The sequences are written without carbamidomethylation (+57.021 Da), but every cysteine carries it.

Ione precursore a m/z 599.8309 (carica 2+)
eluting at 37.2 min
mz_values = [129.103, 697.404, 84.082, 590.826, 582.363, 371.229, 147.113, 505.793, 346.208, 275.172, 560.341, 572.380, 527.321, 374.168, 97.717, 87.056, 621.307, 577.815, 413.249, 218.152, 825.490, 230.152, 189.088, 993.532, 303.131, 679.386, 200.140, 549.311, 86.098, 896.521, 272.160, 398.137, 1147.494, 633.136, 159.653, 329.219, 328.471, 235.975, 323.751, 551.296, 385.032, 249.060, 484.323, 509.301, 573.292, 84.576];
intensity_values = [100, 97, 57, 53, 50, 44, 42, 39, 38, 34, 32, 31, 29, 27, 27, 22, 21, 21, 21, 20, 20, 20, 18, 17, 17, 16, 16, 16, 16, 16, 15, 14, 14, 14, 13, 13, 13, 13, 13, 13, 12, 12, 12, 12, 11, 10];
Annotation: y1 = 147.113 | y2 = 218.152 | y3 = 275.172 | y4 = 346.208 | y6 = 560.341 | y7 = 697.404 | y8 = 825.490 | y8++ = 413.249 | y9 = 896.521 | y10++ = 505.793 | y11++ = 549.311 | b2 = 189.088 | b3 = 303.131 | b4 = 374.168 | y1-H2O = 129.103 | y2-H2O = 200.140 | y6-NH3++ = 272.160 | y7-H2O = 679.386 | y10-NH3 = 993.532 | b6-H2O = 621.307 | p-H2O++ = 590.826 | imm. K-NH3 = 84.082 | imm. L/I = 86.098 | imm. N = 87.056
Ranked matches:
  TSNAKHTIAGAK	0.99
PTMs: none | Formula: C50H87N17O17 | Bond coverage: 10 of 11 | Taxon: Staphylococcus aureus | Stretches of unproven order: T7-I8

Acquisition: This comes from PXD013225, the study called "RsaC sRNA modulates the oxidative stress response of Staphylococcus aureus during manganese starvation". Species: Staphylococcus aureus. Sample details: material: cytoplasmic proteins; method: label-free nanoLC-MS/MS. Proteins were digested with trypsin.